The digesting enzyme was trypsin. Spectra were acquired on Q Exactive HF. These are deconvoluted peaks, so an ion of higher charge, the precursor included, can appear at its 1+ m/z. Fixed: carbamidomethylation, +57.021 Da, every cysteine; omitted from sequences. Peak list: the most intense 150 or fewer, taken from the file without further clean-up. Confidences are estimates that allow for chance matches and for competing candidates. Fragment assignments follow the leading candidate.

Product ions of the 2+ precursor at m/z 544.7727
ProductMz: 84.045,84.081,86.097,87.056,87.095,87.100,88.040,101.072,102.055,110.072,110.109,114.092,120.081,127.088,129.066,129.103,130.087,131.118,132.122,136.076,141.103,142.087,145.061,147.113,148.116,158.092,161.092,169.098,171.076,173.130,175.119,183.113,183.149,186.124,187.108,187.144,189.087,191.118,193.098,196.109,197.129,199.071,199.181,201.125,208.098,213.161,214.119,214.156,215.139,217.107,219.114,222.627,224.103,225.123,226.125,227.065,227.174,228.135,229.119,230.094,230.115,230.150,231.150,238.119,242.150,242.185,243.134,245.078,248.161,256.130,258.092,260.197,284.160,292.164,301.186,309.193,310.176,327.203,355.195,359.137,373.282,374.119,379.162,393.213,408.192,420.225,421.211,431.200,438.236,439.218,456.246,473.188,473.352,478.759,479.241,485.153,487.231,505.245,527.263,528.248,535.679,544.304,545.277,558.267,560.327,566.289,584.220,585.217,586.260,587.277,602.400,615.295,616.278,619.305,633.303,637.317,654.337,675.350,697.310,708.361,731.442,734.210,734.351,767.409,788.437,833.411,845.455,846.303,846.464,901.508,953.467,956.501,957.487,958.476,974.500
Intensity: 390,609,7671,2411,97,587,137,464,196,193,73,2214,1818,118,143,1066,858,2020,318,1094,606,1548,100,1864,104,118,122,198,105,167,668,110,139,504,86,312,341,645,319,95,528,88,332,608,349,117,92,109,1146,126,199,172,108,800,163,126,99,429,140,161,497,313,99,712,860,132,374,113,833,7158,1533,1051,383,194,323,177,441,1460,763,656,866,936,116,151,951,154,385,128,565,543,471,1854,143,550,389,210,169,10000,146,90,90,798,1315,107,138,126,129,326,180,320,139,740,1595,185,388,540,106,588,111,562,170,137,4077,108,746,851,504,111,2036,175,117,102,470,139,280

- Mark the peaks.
  imm. Q-NH3 84.05
imm. K-NH3 84.08
imm. L/I 86.10
imm. N 87.06
imm. L/I+i 87.10
imm. Q 101.07
a1 114.09
y1-H2O 129.10
y1-NH3 130.09
b1 142.09
y1 147.11
y1+i 148.12
int. VT-CO 173.13
int. VT-H2O 183.11
int. NV-CO 186.12
int. VT 201.13
int. NV 214.12
a2 228.14
int. TQ 230.12
y2-H2O 230.15
b2-H2O 238.12
y2 248.16
b2 256.13
int. PC 258.09
a3 327.20
b3 355.20
int. PCT 359.14
y3 408.19
b4-H2O 438.24
b4-NH3 439.22
b4 456.25
y4-H2O 487.23
y4 505.25
b5-H2O 566.29
y5-H2O 615.30
y5-NH3 616.28
y5 633.30
y6 734.35

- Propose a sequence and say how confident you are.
  1. [Formyl]-INVTQPCTK (0.90)

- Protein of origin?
  Pyruvate carboxylase (SMACR_05967, A0A8S8ZUM7), residues 504 to 512.

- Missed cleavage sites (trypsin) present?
  Missed cleavages: none.